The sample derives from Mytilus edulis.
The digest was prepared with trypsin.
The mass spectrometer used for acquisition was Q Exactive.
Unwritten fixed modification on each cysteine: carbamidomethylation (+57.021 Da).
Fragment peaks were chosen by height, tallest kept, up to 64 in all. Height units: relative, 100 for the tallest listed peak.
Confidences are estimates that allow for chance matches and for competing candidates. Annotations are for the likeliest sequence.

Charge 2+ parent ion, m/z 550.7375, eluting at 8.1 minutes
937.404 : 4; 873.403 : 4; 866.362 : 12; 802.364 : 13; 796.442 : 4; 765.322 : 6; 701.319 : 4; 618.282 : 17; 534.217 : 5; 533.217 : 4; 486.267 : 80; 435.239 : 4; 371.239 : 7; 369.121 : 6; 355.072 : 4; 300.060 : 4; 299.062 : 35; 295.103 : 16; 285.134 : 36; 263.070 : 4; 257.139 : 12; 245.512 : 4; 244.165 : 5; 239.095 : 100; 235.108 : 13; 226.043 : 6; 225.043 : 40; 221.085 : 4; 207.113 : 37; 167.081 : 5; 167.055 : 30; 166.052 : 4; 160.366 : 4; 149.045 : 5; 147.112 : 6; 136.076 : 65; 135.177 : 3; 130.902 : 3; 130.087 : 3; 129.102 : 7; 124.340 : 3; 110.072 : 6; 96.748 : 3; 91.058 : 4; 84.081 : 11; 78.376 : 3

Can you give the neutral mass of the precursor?
Neutral mass = 2 × (m/z − 1.00728) = 1099.460 Da.

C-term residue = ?
Lysine (K)

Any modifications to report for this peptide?
Yes, modified as follows: oxidation on M4.

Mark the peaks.
147.112 y1, 618.282 y5, 765.322 y6, 866.362 y7, 937.404 y8, 235.108 b2, 129.102 y1-H2O, 130.087 y1-NH3, 701.319 y6-CH4SO, 802.364 y7-CH4SO, 873.403 y8-CH4SO, 207.113 a2, 84.081 imm. K-NH3, 136.076 imm. Y

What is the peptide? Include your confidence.
YATM[Oxidation]NNNEK (confidence 0.99)

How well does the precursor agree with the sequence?
That is an error of 0.0 ppm, since the calculated m/z is 550.7375.

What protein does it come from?
SRCR domain-containing protein (MEDL_37371, A0A8S3T0M2), residues 1122 to 1130.